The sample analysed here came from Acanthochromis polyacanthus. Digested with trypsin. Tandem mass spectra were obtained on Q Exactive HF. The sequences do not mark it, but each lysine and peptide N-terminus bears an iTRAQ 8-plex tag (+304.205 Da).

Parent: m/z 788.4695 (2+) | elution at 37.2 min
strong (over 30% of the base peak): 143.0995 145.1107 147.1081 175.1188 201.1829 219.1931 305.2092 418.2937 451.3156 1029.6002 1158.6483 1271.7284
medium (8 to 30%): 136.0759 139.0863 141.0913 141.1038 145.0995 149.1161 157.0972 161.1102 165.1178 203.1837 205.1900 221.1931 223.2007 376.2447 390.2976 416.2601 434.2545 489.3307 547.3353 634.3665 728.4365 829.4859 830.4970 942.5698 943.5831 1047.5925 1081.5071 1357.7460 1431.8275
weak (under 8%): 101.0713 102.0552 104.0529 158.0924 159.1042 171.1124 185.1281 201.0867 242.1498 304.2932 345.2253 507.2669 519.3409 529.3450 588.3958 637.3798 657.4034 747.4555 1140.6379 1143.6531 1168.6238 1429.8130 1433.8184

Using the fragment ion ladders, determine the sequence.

Charge 2+ and m/z 788.4695 put the neutral mass of the precursor at 1574.924 Da.

Start at 19.018 (water plus a proton) and follow the y series from the C-terminus:
y1 175.1188: +156.1010 = R
y3 345.2253: +170.1065 = maybe A + V, or G + L/I; order not shown
y4 416.2601: +71.0348 = A
y5 529.3450: +113.0849 = L/I
y6 657.4034: +128.0584 = Q
y7 728.4365: +71.0331 = A
y8 829.4859: +101.0494 = T
y9 942.5698: +113.0839 = L/I
y10 1029.6002: +87.0304 = S
y11 1158.6483: +129.0481 = E
Last y ion to MH+: 417.28 = L/I with the terminal +304.21

b series, N-terminal end first, starting from the mass of a proton (1.007):
b1 418.2937: +417.2864 = L/I with the terminal +304.21
b2 547.3353: +129.0416 = E
b3 634.3665: +87.0312 = S
b4 747.4555: +113.0890 = L/I
b 1047.5925: +300.1370 = maybe H + Y, or N + W; order not shown

From these steps alone: LESLTAQLA[170.1065 Da]R. L = Leu or Ile.

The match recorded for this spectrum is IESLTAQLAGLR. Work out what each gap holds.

- GL: calculated 170.106, observed 170.1065
Calculated mass 1574.930 Da; observed 1574.924 Da.

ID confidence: 99%
Peak assignments:
mz,ion
175.12,y(1)
345.23,y(3)
416.26,y(4)
529.35,y(5)
657.40,y(6)
728.44,y(7)
829.49,y(8)
942.57,y(9)
1029.60,y(10)
1158.65,y(11)
418.29,b(1)
547.34,b(2)
634.37,b(3)
747.46,b(4)
1047.59,b(7)
158.09,y(1)-NH3
1140.64,y(11)-H2O
830.50,b(5)-H2O
1143.65,b(8)-NH3
1271.73,b(10)-NH3
390.30,a(1)
519.34,a(2)
171.11,int GL
185.13,int LA
242.15,int QL
101.07,Imm-Q
102.06,Imm-E
305.21,intact tag